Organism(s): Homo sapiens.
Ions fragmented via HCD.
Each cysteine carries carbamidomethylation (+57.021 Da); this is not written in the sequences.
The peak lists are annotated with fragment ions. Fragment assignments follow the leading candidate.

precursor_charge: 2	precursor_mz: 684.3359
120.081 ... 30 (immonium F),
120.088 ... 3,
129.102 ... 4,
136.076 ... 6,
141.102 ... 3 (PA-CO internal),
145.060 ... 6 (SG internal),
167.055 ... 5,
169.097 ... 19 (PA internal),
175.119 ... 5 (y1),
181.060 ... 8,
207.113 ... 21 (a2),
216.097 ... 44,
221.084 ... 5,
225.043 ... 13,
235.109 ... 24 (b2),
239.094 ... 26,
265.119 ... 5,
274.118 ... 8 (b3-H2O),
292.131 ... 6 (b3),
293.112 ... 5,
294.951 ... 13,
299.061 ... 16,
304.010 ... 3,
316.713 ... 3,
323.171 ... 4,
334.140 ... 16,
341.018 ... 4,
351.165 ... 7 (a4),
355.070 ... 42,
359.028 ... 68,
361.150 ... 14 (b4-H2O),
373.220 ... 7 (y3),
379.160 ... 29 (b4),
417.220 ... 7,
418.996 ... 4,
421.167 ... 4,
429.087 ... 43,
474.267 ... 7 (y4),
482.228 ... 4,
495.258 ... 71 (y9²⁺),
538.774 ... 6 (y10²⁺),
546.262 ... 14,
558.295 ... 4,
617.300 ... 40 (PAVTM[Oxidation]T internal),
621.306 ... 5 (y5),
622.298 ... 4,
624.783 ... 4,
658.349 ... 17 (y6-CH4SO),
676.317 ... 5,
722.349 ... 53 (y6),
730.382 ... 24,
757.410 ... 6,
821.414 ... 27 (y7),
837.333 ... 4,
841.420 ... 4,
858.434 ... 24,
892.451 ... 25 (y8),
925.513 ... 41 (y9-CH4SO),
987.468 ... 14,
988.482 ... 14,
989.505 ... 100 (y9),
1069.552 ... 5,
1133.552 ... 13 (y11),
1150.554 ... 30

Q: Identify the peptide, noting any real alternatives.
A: FSGSPAVTM[Oxidation]TPTR
Certainty: 0.99

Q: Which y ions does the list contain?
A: y1, y3, y4, y5, y6, y7, y8, y9, y10 and y11.

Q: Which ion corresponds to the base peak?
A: m/z 989.505 corresponds to y9, i.e. the last 9 residues (PAVTMTPTR), charge 1+.

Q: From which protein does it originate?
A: Rho GTPase-activating protein 19 (ARHGAP19, Q14CB8), residues 467 to 479.

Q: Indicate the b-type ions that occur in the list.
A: b2, b3 and b4.